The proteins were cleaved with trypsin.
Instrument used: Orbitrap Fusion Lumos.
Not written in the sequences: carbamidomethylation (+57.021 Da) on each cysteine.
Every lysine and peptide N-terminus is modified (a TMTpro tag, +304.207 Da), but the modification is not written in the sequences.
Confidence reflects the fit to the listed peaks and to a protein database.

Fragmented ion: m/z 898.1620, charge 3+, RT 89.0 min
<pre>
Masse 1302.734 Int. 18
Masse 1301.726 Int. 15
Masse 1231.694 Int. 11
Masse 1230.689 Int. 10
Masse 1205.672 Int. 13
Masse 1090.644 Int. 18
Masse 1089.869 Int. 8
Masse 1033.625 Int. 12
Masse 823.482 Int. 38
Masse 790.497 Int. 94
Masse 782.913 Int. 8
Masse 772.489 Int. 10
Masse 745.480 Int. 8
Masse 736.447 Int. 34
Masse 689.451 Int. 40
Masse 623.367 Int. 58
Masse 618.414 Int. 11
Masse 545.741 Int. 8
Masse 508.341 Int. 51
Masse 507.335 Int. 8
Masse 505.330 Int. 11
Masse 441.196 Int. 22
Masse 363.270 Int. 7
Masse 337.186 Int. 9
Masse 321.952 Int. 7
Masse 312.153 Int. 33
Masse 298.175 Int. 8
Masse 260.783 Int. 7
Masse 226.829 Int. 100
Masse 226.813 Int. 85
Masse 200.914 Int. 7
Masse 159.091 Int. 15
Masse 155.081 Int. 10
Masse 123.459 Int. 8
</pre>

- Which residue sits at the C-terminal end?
  K, that is, lysine.

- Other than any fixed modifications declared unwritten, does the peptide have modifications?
  Yes, as follows: deamidation on N18.

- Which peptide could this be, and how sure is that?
  LSLATPVDEAWDGPLSLN(deam)GK
Estimated probability: 99%

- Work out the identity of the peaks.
  155.081 [int(GP)]; 159.091 [imm(W)]; 298.175 [int(TPV)]; 312.153 [int(PVD)]; 441.196 [int(PVDE)]; 505.330 [b2]; 508.341 [y2]; 618.414 [b3]; 623.367 [y3]; 689.451 [b4]; 736.447 [y4]; 772.489 [b5-18]; 790.497 [b5]; 823.482 [y5]; 1033.625 [y7]; 1090.644 [y8]; 1205.672 [y9]; 1230.689 [b9]; 1231.694 [b9 M+1]; 1301.726 [b10]; 1302.734 [b10 M+1]

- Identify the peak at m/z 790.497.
  At m/z 790.497 the ion is b5, which denotes the first 5 residues (LSLAT), charge 1+.